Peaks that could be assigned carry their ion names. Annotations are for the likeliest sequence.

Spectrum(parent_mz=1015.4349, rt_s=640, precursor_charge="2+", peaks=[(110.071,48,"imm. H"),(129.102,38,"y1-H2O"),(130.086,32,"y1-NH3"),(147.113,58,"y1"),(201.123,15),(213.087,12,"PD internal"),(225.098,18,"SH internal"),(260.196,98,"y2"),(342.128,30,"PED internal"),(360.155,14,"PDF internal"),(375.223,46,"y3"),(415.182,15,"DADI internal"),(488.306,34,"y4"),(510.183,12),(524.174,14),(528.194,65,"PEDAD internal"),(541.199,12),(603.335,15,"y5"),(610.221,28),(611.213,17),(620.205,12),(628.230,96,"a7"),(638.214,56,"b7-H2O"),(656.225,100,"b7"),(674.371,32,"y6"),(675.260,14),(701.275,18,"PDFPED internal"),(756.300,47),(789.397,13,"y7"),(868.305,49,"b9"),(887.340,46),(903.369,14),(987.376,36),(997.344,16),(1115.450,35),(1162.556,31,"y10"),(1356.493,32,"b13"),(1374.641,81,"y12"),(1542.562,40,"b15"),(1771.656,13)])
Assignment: DGSGDSHPDFPEDADIDLK
Probability correct: 99%
Mods: none | Molecular formula: C85H124N22O36 | Calculated monoisotopic mass: 2028.8549 Da | Bond coverage: 9 of 18 | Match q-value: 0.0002 | Measured neutral mass: 2028.855 Da

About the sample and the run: The data also served to build spectral libraries for DIA and PRM assays of SARS-CoV-2 proteins. Digested with trypsin. Spectra were acquired on Orbitrap Fusion Lumos.